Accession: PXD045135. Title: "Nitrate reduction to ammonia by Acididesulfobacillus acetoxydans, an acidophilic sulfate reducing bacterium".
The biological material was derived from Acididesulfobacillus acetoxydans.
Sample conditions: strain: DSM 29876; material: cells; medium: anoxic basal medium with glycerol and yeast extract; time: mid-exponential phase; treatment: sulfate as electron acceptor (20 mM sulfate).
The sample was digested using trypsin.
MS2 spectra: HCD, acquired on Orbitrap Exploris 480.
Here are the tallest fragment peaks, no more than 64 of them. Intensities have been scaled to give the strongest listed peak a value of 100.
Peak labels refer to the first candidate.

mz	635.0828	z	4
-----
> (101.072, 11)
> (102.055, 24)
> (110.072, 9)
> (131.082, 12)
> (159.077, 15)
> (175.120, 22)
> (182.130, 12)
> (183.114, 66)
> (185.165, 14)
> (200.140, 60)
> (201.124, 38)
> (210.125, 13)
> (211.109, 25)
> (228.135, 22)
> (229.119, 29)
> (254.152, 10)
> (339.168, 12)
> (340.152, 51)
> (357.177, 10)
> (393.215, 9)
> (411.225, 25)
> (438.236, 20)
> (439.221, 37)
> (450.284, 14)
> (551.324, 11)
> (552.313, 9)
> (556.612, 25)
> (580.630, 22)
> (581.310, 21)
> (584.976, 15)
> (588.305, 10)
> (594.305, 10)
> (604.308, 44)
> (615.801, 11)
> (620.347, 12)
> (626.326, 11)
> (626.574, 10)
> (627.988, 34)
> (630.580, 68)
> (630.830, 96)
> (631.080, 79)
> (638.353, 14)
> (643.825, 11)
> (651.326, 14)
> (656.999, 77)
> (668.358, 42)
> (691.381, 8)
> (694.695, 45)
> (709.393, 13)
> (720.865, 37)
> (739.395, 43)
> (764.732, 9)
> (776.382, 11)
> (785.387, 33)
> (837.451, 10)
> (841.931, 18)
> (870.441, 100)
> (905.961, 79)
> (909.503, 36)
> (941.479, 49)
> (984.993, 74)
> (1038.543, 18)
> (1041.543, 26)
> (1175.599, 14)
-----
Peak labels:
175.120 y1 +R
450.284 y3 +FK
668.358 y5 +SM
739.395 y6 +A
909.503 y8 +GL
1038.543 y9 +E
1175.599 y10 +H
588.305 y10++
720.865 y12++ +HQ
785.387 y13++ +E
841.931 y14++ +L
870.441 y15++ +G
580.630 y15+++
905.961 y16++ +A
604.308 y16+++
941.479 y17++ +A
627.988 y17+++
984.993 y18++ +S
656.999 y18+++
1041.543 y19++ +L
694.695 y19+++
228.135 b2 +QV
357.177 b3 +E
651.326 y5-NH3
643.825 y11-NH3++
776.382 y13-H2O++
210.125 b2-H2O
211.109 b2-NH3
339.168 b3-H2O
340.152 b3-NH3
438.236 b4-H2O
439.221 b4-NH3
551.324 b5-H2O
638.353 b6-H2O
709.393 b7-H2O
837.451 b9-H2O
101.072 a1
200.140 a2
630.580 prec-H2O++++
630.830 prec-NH3++++
131.082 internal SA-CO
159.077 internal SA
183.114 internal LS-H2O
201.124 internal LS
229.119 internal VE
102.055 imm E
110.072 imm H
631.080 prec-NH3++++ 13C
Matches:
1. QVEVLSAAGLEHQHEGLASMFKR - 99%
PTMs: none | Formula: C110H177N33O34S | Calculated monoisotopic mass: 2536.2856 Da | Mass error: +6.5 ppm | Matched intensity: 88% | Backbone bonds with an ion: 17 of 22 | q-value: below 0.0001 | From protein: Dinitrogenase iron-molybdenum cofactor (DEACI_1028, A0A8S0Y279) | Neutral mass: 2536.302 Da